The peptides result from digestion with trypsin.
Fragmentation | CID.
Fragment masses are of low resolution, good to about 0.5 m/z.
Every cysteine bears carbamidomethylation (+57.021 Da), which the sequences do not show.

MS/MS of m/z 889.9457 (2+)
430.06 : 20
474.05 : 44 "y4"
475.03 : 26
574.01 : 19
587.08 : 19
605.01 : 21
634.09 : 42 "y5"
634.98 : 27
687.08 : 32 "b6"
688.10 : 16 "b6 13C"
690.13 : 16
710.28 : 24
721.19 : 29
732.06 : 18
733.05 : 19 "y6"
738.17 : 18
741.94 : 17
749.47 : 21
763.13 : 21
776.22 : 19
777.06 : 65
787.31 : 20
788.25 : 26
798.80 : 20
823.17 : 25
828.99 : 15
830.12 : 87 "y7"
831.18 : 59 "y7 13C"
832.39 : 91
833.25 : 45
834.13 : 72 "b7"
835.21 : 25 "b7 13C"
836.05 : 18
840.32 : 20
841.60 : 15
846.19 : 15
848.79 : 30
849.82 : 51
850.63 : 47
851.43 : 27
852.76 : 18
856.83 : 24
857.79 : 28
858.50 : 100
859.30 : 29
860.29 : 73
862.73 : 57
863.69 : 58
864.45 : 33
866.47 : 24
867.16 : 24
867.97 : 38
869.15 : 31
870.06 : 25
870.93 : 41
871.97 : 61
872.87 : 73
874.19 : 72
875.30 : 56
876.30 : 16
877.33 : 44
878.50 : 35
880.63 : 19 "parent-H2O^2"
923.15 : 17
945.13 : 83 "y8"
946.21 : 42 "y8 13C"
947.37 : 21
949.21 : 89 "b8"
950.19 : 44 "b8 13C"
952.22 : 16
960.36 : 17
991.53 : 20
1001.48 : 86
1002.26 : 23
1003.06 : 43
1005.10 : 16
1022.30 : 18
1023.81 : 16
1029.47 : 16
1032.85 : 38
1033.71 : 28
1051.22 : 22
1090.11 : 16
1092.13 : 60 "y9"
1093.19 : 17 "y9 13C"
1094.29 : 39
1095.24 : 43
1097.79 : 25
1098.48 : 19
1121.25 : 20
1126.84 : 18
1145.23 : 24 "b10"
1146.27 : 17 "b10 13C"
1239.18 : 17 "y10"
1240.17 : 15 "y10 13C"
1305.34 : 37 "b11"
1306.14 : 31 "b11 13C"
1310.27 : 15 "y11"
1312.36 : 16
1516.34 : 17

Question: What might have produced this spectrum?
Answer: ILIEAFFDPVCPDSR (99%)

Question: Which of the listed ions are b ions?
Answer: b6, b7, b8, b10 and b11.

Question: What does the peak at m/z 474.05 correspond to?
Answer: The ion at m/z 474.05 is y4, corresponding to the last 4 residues (PDSR), charge 1+.